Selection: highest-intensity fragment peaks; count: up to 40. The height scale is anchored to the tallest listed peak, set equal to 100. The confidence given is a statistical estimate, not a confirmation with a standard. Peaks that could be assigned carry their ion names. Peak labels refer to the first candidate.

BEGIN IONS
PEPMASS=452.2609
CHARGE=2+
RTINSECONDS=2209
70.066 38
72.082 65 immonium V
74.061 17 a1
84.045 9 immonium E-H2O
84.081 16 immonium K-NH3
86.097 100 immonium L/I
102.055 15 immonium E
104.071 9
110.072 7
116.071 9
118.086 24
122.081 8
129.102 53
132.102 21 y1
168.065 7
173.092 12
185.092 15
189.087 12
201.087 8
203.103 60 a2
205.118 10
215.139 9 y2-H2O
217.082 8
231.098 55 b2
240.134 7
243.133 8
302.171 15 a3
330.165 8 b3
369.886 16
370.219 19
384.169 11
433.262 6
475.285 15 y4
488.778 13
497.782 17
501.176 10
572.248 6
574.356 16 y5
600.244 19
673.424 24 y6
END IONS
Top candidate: TEVVKNTL
Estimated confidence: 99%
Modified residues: none
Chemical formula: C39H70N10O14
Precursor error: -0.1 ppm
Matched intensity: 56%
Bonds covered: 4 of 7
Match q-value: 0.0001
Residues the ladder does not order: T1-E2, K5-T7

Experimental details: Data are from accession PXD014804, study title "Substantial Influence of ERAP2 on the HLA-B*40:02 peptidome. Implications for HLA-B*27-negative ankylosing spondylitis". Sample species: Homo sapiens. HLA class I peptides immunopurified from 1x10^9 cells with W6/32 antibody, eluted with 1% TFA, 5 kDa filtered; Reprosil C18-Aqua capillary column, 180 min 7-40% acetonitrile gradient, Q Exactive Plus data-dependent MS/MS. Sample details: strain: HMy2.C1R transfected with HLA-B*40:02; material: B lymphoblastoid cells; extract: HLA class I-bound peptides (W6/32 immunoaffinity, acid elution). Digestion enzyme: none used. For these spectra the fragmentation method was HCD.